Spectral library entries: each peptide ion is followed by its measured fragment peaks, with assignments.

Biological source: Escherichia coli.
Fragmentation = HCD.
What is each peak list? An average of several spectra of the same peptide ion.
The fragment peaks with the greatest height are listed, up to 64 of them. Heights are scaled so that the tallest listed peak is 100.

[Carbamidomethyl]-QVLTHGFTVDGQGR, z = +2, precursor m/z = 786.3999
110.072	33	H immonium
120.679	9	?
158.094	19	a1
175.121	11	y1
240.136	35	?
257.163	72	a2
268.132	58	b2-NH3
285.159	49	b2
292.464	10	?
356.199	16	?
381.214	17	b3-NH3
398.245	14	b3
417.224	100	y4
482.267	16	b4-NH3
525.742	9	?
537.258	10	y10^2
567.496	9	?
596.839	11	?
631.306	10	y6
676.336	11	b6-NH3
732.364	14	y7
879.443	18	y8
880.430	13	?
936.460	84	y9
1073.518	55	y10
1174.561	34	y11
1287.647	38	y12
1288.633	17	y12 13C
1573.321	12	?
Match confidence: 0.99

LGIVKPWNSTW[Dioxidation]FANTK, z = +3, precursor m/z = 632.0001
102.055	5	?
110.072	7	?
120.081	24	F immonium
125.071	3	?
129.065	4	?
129.102	100	y1-H2O
130.065	6	?
130.086	6	y1-NH3
136.076	5	?
143.118	16	a2
147.113	11	y1
157.097	3	?
159.091	4	W immonium
171.113	22	b2
174.055	6	?
175.119	11	?
183.150	4	?
185.129	3	?
185.165	9	?
228.136	5	?
228.170	18	?
240.098	11	?
248.160	9	y2
256.146	6	?
270.181	7	GIV internal
284.140	11	?
284.196	13	b3
297.119	19	?
322.187	25	?
345.176	5	y3-NH3
350.182	6	?
355.270	3	?
362.203	10	y3
368.193	30	?
396.188	31	?
398.182	8	PWN internal
433.241	14	y4
467.225	12	?
491.238	8	?
562.279	9	?
580.309	13	y5
648.309	32	?
649.312	38	?
675.368	5	?
683.808	5	y11-NH3^2
692.318	15	y11^2
747.357	4	y12-H2O^2
747.857	4	y12-NH3^2
756.365	12	y12^2
781.344	4	y6-NH3
795.373	12	?
796.379	20	?
798.378	12	y6
806.401	4	?
866.416	13	?
867.417	33	?
890.951	5	y15^2
899.425	9	y7
986.456	11	y8
1100.500	8	y9
1286.591	4	?
1365.611	3	y11-H2O
1366.609	6	y11-NH3
1383.632	22	y11
Match confidence: 0.99

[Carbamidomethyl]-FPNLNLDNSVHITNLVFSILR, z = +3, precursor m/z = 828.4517
175.120	12	y1
177.104	100	a1
185.166	5	LV-CO internal
212.105	20	PN internal
213.161	7	LV internal
223.157	6	HI-CO internal
224.105	7	?
228.136	7	NL internal
229.136	13	?
233.130	6	?
251.152	6	HI internal
257.131	5	?
261.125	4	?
274.156	10	a2
285.126	4	?
302.152	6	b2
325.191	9	PNL internal
371.174	6	?
401.289	4	y3
408.195	3	?
416.194	7	b3
439.232	6	PNLN internal
484.255	4	?
488.323	9	y4
501.284	3	a4
529.281	5	b4
552.317	4	PNLNL internal
635.395	19	y5
643.328	6	b5
654.823	5	b11^2
656.896	9	y11^2
667.349	5	PNLNLD internal
715.364	4	?
734.463	17	y6
756.412	4	b6
780.376	4	?
806.970	4	y14^2
807.447	4	?
820.476	8	?
847.551	7	y7
864.480	6	y15^2
891.518	7	?
894.458	4	?
921.029	5	y16^2
961.595	16	y8
978.050	10	y17^2
1007.510	4	?
1034.596	6	y18^2
1038.584	9	?
1062.638	56	y9
1072.523	4	b9
1083.594	4	?
1091.636	7	?
1092.107	9	?
1100.588	4	?
1104.556	4	?
1131.616	4	y20-NH3^2
1140.140	8	y20^2
1175.726	24	y10
1201.645	5	?
1298.700	14	?
1312.783	28	y11
1411.849	4	y12
1612.919	4	y14
Match confidence: 0.99